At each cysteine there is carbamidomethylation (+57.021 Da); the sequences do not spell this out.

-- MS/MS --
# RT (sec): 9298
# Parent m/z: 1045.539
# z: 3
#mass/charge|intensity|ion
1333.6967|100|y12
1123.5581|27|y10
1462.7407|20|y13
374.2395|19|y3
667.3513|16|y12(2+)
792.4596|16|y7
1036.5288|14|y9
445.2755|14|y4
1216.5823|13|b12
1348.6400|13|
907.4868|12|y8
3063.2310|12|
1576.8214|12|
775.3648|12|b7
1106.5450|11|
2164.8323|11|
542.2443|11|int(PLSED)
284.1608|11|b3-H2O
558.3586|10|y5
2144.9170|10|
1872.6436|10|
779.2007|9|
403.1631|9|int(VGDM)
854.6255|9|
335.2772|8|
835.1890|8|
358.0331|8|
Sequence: TSLLDNMIGVGDMVLLEPLSEDSFIANLK
P(correct): 0.90
Alternative assignments: none found
Theoretical neutral mass: 3133.5927 Da
Intensity explained: 71%
Bonds covered: 11 of 28
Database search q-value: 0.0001
Protein's organism: Sparus aurata
Measured neutral mass: 3133.595 Da
Order not fixed by the main ion series: T1-M7, I8-D12, M13-L16, P18-L19, S23-F24, N27-K29

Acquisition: The sample was sourced from Sparus aurata. The digestion used trypsin. For these measurements the instrument was Q Exactive.